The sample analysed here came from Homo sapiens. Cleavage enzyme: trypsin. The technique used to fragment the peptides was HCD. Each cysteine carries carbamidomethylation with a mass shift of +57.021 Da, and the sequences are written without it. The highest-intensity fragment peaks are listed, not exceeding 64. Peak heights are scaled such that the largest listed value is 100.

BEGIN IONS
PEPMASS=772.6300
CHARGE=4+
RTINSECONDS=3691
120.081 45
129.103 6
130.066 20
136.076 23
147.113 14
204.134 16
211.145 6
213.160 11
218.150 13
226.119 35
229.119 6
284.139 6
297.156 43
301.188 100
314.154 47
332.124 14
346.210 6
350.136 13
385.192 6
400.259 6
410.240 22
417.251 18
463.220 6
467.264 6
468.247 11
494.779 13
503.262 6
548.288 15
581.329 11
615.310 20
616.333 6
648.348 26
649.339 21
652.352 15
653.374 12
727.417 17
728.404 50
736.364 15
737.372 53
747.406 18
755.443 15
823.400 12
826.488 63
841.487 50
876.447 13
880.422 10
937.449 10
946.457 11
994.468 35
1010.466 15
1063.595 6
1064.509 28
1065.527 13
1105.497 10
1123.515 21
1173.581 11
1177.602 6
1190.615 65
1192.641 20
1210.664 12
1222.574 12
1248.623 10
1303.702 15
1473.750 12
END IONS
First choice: VPLIGFAGAPWTLM(+15.99)TYMVEGGGSSTMAQAK
Probability: 50%
Competing matches: VPLIGFAGAPWTLMTYM(+15.99)VEGGGSSTMAQAK (45%)
These differ only in where the modification sits.
Matched peaks (top candidate): 147.113: y(1) | 218.150: y(2) | 346.210: y(3) | 417.251: y(4) | 548.288: y(5) | 649.339: y(6) | 736.364: y(7) | 823.400: y(8) | 880.422: y(9) | 937.449: y(10) | 994.468: y(11) | 1123.515: y(12) | 1222.574: y(13) | 755.443: b(8) | 826.488: b(9) | 1210.664: b(12) | 129.103: y(1)-H2O | 1105.497: y(12)-H2O | 1192.641: b(12)-H2O | 226.119: internal GAP | 297.156: internal AGAP | 120.081: F immonium | 136.076: Y immonium